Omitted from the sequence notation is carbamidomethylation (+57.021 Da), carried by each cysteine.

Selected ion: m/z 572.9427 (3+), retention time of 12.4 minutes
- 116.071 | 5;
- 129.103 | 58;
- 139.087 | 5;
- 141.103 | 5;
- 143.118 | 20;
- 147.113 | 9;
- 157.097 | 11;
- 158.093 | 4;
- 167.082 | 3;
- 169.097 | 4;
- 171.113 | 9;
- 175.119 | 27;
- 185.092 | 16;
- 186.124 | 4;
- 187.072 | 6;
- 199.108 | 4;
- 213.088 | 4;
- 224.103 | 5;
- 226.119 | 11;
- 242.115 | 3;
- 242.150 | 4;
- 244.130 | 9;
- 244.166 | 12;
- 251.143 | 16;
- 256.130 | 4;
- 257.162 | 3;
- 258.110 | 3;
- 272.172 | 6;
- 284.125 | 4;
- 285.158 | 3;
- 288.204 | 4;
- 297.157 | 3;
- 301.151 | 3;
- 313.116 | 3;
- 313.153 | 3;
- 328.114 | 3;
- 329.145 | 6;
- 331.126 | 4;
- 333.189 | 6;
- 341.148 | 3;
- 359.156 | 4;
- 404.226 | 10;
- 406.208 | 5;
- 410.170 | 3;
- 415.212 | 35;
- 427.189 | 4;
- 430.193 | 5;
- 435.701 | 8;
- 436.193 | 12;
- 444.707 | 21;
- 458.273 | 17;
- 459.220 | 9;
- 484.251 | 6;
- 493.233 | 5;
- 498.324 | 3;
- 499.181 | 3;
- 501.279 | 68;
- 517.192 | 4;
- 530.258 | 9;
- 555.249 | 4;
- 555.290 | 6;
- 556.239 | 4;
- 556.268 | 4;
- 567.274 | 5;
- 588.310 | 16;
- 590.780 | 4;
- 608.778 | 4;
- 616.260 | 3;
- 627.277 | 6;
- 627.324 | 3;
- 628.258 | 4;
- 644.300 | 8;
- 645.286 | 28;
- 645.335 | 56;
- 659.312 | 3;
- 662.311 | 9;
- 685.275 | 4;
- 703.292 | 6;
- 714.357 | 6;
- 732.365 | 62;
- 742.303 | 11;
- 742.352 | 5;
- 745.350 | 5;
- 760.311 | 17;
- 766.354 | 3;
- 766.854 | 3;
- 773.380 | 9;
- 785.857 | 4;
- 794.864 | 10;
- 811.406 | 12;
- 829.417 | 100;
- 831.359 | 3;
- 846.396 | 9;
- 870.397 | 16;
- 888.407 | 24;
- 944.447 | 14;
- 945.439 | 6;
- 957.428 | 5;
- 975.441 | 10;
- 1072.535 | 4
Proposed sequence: KGSGEADKDPSGSPASAR
How sure: near certain, 99%
Elemental formula: C68H113N23O29; Calculated mass: 1715.8075 Da; Bond coverage: 14 of 17; Taxon: Homo sapiens; Precursor neutral mass: 1715.806 Da; Order taken from the database: S3-E5, S16-A17
Labelled peaks: y9 (829.417), y5 (501.279), y8 (732.365), y7 (645.335), y9^2 (415.212), b7 (645.286), y1 (175.119), b9 (888.407), b9^2 (444.707), int(PS) (185.092), y5^2 (251.143), y6 (588.310), b9-18 (870.397), y10 (944.447), b9-17^2 (436.193), y9-18 (811.406), int(PS-28) (157.097), y4 (404.226), y17^2 (794.864), b6 (530.258), int(DK) (244.130), b8 (773.380), b5 (459.220), b9-18^2 (435.701), int(PSGS) (329.145), y5-17 (484.251), b7-18 (627.277), y3 (333.189), y8-18 (714.357), int(GE) (187.072), parent-17^3 (567.274), b10^2 (493.233), int(PSG-18) (224.103), y9-18^2 (406.208), int(ADKD) (430.193), b13^2 (608.778), y17-18^2 (785.857), b2 (186.124), int(GSGE) (331.126), b3-17 (256.130), int(DKD) (359.156), int(DP) (213.088), b2-17 (169.097), b7-17 (628.258), y11 (1072.535), y1-17 (158.093), int(PS-18) (167.082), y16^2 iso1 (766.854), int(PSG) (242.115), y16^2 (766.354), y7-18 (627.324), b4-17 (313.153), int(GEA) (258.110)

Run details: The origin of the sample is Homo sapiens. Sample conditions: clinical group: histologically normal; time: adult; material: retina; extract: SDS-PAGE gel protein fractionation; method: gel fractionation, LTQ Orbitrap Elite; fraction: 10. Digested with trypsin. Ion dissociation was performed by HCD.